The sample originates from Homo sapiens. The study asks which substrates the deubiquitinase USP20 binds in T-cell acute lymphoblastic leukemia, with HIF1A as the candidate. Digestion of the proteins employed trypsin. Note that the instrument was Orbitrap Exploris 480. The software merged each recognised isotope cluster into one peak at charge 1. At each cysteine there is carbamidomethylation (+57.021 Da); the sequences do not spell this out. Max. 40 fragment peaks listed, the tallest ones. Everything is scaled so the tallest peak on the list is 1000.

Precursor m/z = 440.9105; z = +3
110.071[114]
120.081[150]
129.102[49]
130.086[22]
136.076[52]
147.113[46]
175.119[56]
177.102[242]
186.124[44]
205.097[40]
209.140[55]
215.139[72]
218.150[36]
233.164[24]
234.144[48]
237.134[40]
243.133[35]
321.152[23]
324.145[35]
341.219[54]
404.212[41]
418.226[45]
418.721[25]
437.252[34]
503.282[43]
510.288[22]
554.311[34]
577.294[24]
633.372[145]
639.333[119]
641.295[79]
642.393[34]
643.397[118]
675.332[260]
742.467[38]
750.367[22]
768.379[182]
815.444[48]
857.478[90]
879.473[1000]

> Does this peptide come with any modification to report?
None.

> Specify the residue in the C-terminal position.
That is arginine (R).

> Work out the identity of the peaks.
Imm-H 110.071, Imm-Y 136.076, y1 175.119, a2 186.124, y3 437.252, y9^2 554.311, y5 633.372, b7-NH3 768.379, y7 857.478

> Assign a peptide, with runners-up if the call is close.
NVHLSHPVYVR (confidence 98%)

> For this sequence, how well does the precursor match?
Against the calculated m/z of 440.9106, the error is -0.1 ppm.

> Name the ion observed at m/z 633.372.
The signal at m/z 633.372 corresponds to y5, namely the last 5 residues (PVYVR), charge 1+.

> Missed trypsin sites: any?
No.

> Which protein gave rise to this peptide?
Parafibromin (CDC73, Q6P1J9), residues 66 to 76.